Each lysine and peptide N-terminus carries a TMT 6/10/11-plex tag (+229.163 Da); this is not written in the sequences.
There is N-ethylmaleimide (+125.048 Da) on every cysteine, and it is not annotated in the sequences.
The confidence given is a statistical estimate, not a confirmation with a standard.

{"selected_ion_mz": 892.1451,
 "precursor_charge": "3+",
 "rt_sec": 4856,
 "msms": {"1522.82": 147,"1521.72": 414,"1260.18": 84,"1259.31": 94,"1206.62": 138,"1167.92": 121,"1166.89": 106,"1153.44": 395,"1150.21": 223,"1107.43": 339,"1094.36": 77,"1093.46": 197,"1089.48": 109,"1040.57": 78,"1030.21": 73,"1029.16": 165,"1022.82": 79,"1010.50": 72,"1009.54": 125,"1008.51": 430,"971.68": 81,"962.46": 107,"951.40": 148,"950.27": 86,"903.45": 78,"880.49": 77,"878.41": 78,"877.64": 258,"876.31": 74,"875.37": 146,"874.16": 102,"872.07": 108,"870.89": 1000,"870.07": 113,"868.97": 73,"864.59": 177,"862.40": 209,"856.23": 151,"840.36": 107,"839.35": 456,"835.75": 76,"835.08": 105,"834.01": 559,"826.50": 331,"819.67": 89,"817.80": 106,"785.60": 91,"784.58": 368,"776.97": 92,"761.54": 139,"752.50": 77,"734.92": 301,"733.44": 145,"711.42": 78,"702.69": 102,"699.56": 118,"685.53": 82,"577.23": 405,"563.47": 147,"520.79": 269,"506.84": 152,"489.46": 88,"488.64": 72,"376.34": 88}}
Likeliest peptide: INGAM[Oxidation]NGHLPFAVVGSMDEIK
Est. probability: 0.99
Chemical formula: C112[13C]8H194N28[15N]2O34S2; Explained intensity: 60%; Cleavages seen: 14 of 20; Protein match: Septin-10 (Septin10, Q8C650); Location: 222-242
Peak assignments: 376.34 (y1+) | 489.46 (y2+) | 520.79 (b8++) | 577.23 (b9++) | 699.56 (b11++) | 733.44 (y4+) | 734.92 (b12++) | 752.50 (y12-H2O++) | 761.54 (y12++) | 784.58 (b13++) | 817.80 (y13++) | 834.01 (b14++) | 862.40 (b15++) | 864.59 (y5+) | 875.37 (a7+) | 877.64 (y14-H2O++) | 903.45 (b7+) | 951.40 (y6+) | 962.46 (b17-H2O++) | 971.68 (b17++) | 1008.51 (y7+) | 1009.54 (y7+ M+1) | 1029.16 (b18++) | 1040.57 (b8+) | 1089.48 (y8-H2O+) | 1093.46 (b19++) | 1107.43 (y8+) | 1150.21 (b20++) | 1153.44 (b9+) | 1166.89 (y20++) | 1206.62 (y9+) | 1521.72 (y12+) | 1522.82 (y12+ M+1)

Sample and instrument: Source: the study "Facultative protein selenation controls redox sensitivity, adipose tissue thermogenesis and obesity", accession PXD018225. The sample was obtained from Mus musculus. Proteins were proteolysed with trypsin. Fragmentation: CID; instrument: LTQ Orbitrap Velos. Fragments were measured at unit resolution, so match them within 0.5 m/z.